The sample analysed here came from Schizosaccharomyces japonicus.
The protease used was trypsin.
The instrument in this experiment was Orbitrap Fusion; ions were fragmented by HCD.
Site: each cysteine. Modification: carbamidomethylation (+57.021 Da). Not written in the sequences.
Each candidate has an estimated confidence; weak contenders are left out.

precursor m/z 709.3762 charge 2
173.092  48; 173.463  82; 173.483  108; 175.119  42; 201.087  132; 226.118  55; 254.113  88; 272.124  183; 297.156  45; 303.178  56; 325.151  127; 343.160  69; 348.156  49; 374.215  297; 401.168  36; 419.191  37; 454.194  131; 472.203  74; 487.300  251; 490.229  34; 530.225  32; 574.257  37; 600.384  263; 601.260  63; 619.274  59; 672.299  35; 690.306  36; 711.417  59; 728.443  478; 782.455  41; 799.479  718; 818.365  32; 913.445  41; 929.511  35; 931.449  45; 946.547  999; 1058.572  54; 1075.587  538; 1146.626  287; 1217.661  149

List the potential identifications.
EAAAEFAQLLAQR
Probability correct: 0.99

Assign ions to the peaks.
173.092 → a2
175.119 → y1
201.087 → b2
254.113 → b3-H2O
272.124 → b3
303.178 → y2
325.151 → b4-H2O
343.160 → b4
348.156 → int(AEF)
374.215 → y3
419.191 → int(AAEF)
454.194 → b5-H2O
472.203 → b5
487.300 → y4
600.384 → y5
601.260 → b6-H2O
619.274 → b6
672.299 → b7-H2O
690.306 → b7
711.417 → y6-NH3
728.443 → y6
782.455 → y7-NH3
799.479 → y7
818.365 → b8
913.445 → b9-H2O
929.511 → y8-NH3
931.449 → b9
946.547 → y8
1058.572 → y9-NH3
1075.587 → y9
1146.626 → y10
1217.661 → y11

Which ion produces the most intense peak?
At m/z 946.547 the ion is y8, which denotes the last 8 residues (FAQLLAQR), charge 1+.

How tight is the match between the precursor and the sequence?
theoretical_mz=709.3753; error=+1.2 ppm.

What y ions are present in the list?
y1, y2, y3, y4, y5, y6, y7, y8, y9, y10 and y11.

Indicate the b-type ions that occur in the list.
b2, b3, b4, b5, b6, b7, b8 and b9.